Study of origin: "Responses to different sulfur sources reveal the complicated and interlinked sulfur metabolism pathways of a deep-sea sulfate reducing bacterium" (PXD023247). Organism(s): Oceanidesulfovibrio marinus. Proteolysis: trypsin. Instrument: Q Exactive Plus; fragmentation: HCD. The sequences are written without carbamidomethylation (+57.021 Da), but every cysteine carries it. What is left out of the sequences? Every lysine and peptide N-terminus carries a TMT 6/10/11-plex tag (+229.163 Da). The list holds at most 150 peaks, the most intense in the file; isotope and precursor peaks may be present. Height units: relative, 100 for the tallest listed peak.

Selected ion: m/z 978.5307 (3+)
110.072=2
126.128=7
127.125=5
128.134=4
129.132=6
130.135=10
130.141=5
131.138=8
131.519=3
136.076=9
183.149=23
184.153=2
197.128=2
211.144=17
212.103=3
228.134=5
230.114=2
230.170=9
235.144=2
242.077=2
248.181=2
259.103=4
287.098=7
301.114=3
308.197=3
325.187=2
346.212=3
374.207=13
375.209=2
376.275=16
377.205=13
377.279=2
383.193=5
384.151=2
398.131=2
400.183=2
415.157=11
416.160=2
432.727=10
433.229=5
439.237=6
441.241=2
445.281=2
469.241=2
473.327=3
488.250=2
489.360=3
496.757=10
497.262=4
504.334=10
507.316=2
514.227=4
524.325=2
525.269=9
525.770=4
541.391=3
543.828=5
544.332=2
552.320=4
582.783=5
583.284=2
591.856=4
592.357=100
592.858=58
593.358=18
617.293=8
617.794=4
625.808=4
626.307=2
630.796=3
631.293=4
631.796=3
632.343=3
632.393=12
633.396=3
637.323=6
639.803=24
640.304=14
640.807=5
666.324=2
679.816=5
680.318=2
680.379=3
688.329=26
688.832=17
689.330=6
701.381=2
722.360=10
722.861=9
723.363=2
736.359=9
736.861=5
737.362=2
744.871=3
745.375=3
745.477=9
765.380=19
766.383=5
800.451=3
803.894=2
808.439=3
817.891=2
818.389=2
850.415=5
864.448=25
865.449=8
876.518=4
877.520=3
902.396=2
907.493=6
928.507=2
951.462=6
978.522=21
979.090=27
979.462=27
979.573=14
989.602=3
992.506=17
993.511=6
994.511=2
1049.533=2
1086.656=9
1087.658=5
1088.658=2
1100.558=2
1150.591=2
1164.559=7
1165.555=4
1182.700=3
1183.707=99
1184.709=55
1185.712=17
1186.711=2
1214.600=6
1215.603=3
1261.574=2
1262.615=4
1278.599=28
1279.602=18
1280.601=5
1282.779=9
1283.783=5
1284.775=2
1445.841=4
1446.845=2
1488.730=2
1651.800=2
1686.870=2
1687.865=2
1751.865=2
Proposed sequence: M(ox)PYQVQGDNPLYVPPLMIQQK
Conf.: confident, 99%
Molecular formula: C128[13C]8H215N29[15N]2O36S2
Error: +3.6 ppm
Matched intensity: 68%
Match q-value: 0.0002
Peaks accounted for: 126.128 reporter, 127.125 reporter, 128.134 reporter, 129.132 reporter, 130.135 reporter, 130.141 reporter, 131.138 reporter, 136.076 Y immonium, 183.149 internal PL-CO, 184.153 internal PL-CO M+1, 197.128 internal VP, 211.144 internal PL, 212.103 internal NP, 228.134 internal QV, 230.170 cleaved tag, 287.098 internal GDN, 301.114 internal QGD, 308.197 internal PPL, 325.187 internal NPL, 374.207 internal PLY, 375.209 internal PLY M+1, 376.275 y1, 377.205 b1, 377.279 y1 M+1, 384.151 internal GDNP, 400.183 internal VQGD, 415.157 internal QGDN, 416.160 internal QGDN M+1, 439.237 internal PPLM, 488.250 internal PYQV, 504.334 y2, 543.828 y7++, 544.332 y7++ M+1, 552.320 internal PPLMI, 592.357 y8++, 592.858 y8++ M+1, 593.358 y8++ M+2, 632.393 y3, 633.396 y3 M+1, 637.323 b3, 680.379 internal PPLMIQ, 701.381 b4-CH4SO, 745.477 y4, 765.380 b4, 766.383 b4 M+1, 800.451 b5-CH4SO, 864.448 b5, 865.449 b5 M+1, 876.518 y5, 877.520 y5 M+1, 928.507 b6-CH4SO, 978.522 parent+++, 989.602 y6, 992.506 b6, 993.511 b6 M+1, 994.511 b6 M+2, 1049.533 b7, 1086.656 y7, 1087.658 y7 M+1, 1088.658 y7 M+2, 1100.558 b8-CH4SO, 1164.559 b8, 1165.555 b8 M+1, 1183.707 y8, 1184.709 y8 M+1, 1185.712 y8 M+2, 1186.711 y8 M+3, 1214.600 b9-CH4SO, 1215.603 b9-CH4SO M+1, 1261.574 b9-NH3, 1278.599 b9, 1279.602 b9 M+1, 1280.601 b9 M+2, 1282.779 y9, 1283.783 y9 M+1, 1445.841 y10, 1446.845 y10 M+1, 1488.730 b11, 1651.800 b12, 1686.870 b13-CH4SO, 1687.865 b13-CH4SO M+1